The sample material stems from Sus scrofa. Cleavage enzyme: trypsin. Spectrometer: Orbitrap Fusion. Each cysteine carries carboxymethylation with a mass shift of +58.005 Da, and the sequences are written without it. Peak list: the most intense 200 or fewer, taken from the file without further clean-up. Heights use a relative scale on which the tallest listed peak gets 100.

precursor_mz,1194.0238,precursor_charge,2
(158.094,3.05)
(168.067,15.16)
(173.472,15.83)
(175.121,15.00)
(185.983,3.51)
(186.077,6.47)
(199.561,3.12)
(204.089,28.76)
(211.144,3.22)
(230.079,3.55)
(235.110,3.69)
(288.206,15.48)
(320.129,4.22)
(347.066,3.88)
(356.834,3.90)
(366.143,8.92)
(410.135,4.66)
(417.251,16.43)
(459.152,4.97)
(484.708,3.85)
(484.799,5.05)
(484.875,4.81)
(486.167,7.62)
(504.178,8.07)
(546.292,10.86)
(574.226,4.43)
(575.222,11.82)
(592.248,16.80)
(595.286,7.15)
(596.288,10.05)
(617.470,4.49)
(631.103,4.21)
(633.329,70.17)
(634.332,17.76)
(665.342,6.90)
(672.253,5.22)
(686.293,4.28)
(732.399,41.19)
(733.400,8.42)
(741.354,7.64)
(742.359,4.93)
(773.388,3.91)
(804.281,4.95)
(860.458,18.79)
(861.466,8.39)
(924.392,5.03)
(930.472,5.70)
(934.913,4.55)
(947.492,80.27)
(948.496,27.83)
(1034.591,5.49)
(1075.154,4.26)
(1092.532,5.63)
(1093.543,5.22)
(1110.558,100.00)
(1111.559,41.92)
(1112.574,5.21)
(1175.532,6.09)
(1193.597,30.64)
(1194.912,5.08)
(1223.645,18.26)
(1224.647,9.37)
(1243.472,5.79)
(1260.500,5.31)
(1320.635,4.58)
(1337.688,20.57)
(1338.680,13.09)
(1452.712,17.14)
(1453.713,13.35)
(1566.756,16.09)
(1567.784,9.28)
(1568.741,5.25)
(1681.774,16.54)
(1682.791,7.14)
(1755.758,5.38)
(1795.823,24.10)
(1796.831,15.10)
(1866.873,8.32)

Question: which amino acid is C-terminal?
That is arginine (R).

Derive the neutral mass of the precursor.
2386.033 Da, obtained as 2 × (m/z − 1.00728).

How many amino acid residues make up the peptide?
The peptide is 21 residues long.

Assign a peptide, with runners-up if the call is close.
GDFSNANN[Deamidated]NDNIYSQVSEELR
Confidence: 0.95
Not ruled out: none in contention

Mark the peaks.
y1: 175.121
y2: 288.206
y3: 417.251
y4: 546.292
y5: 633.329
y6: 732.399
y7: 860.458
y8: 947.492
y9: 1110.558
y10: 1223.645
y11: 1337.688
y12: 1452.712
y13: 1566.756
y14: 1681.774
y15: 1795.823
y16: 1866.873
b3: 320.129
b6: 592.248
y1-NH3: 158.094
y8-NH3: 930.472
y9-H2O: 1092.532
b5-NH3: 504.178
b6-H2O: 574.226
b6-NH3: 575.222
b8-NH3: 804.281
b12-NH3: 1260.500
int NN[Deamidated]: 230.079
int FS: 235.110
int NN[Deamidated]ND: 459.152
y5 isotope: 634.332
y6 isotope: 733.400
y7 isotope: 861.466
y8 isotope: 948.496
y9-H2O isotope: 1093.543
y9 isotope: 1111.559
y10 isotope: 1224.647
y11 isotope: 1338.680
y12 isotope: 1453.713
y14 isotope: 1682.791
y15 isotope: 1796.831

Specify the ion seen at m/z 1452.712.
m/z 1452.712 = y12; the last 12 residues (DNIYSQVSEELR), charge 1+.

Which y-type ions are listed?
y1, y2, y3, y4, y5, y6, y7, y8, y9, y10, y11, y12, y13, y14, y15 and y16.

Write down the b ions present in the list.
b3 and b6.